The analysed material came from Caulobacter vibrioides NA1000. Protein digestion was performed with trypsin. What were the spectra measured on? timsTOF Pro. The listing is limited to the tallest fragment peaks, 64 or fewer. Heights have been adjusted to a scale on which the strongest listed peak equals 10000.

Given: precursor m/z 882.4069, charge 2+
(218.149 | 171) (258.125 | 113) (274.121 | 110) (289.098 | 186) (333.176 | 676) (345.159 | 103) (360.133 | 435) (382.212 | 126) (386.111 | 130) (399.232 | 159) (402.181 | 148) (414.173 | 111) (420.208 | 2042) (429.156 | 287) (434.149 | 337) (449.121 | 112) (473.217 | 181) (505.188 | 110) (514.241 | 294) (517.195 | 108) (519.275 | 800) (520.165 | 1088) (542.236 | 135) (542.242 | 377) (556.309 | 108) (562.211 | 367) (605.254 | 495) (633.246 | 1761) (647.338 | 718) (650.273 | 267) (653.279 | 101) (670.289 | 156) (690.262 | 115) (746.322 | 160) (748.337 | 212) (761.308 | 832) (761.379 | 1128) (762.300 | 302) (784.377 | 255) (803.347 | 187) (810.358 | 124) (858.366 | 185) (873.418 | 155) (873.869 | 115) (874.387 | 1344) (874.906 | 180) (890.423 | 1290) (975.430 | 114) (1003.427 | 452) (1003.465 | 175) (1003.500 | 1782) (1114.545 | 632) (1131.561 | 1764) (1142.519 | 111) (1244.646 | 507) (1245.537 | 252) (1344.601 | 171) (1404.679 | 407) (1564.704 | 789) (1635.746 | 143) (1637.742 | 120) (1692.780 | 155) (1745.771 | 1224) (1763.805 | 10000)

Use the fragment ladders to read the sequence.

With m/z 882.4069 and charge 2+, the precursor has a neutral mass of 1762.799 Da.

Reading from the C-terminal end, the y series starts at water plus a proton (19.018):
y2 218.149: +199.131 = a gap that could be A + K
y3 333.176: +115.027 = D
y4 420.208: +87.032 = S
y5 519.275: +99.067 = V
y6 647.338: +128.063 = Q
y7 761.379: +114.041 = N
y8 890.423: +129.044 = E
y9 1003.500: +113.077 = L/I
y10 1131.561: +128.061 = Q
y11 1244.646: +113.085 = L/I
y12 1404.679: +160.033 = C(+57.02)
y13 1564.704: +160.025 = C(+57.02)
y14 1635.746: +71.042 = A
y15 1692.780: +57.034 = G
Taking the last y ion from MH+ leaves 71.03 = A

Take a proton (1.007) as the start and read the b series from the N-terminus:
b 360.133: +359.126 = a gap, left open
b 520.165: +160.032 = C(+57.02)
b 633.246: +113.081 = L/I
b 761.308: +128.062 = Q
b 874.387: +113.079 = L/I
b 1003.427: +129.040 = E
b 1245.537: +242.110 = a gap that could be E + L/I, or N + Q
b 1344.601: +99.064 = V

Putting the steps together: AGAC[Carbamidomethyl]C[Carbamidomethyl]LQLENQVSD<199.131>. This is not a full sequence. L stands for leucine or isoleucine, which have the same mass.

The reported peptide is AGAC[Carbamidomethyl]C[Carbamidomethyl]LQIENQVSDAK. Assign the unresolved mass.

AK weighs 199.132, for the gap of 199.131.
The peptide's calculated mass is 1762.798 Da.

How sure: 0.99
Peak assignments: 218.149 -> y2; 333.176 -> y3; 420.208 -> y4; 519.275 -> y5; 647.338 -> y6; 761.379 -> y7; 890.423 -> y8; 1003.500 -> y9; 1131.561 -> y10; 1244.646 -> y11; 1404.679 -> y12; 1564.704 -> y13; 1635.746 -> y14; 1692.780 -> y15; 360.133 -> b4; 520.165 -> b5; 633.246 -> b6; 761.308 -> b7; 874.387 -> b8; 1003.427 -> b9; 1245.537 -> b11; 1344.601 -> b12; 1114.545 -> y10-17; 605.254 -> a6; 975.430 -> a9; 1763.805 -> p; 274.121 -> int. C[Carbamidomethyl]L; 289.098 -> int. GAC[Carbamidomethyl]; 402.181 -> int. C[Carbamidomethyl]LQ; 434.149 -> int. C[Carbamidomethyl]C[Carbamidomethyl]L; 505.188 -> int. AC[Carbamidomethyl]C[Carbamidomethyl]L; 562.211 -> int. C[Carbamidomethyl]C[Carbamidomethyl]LQ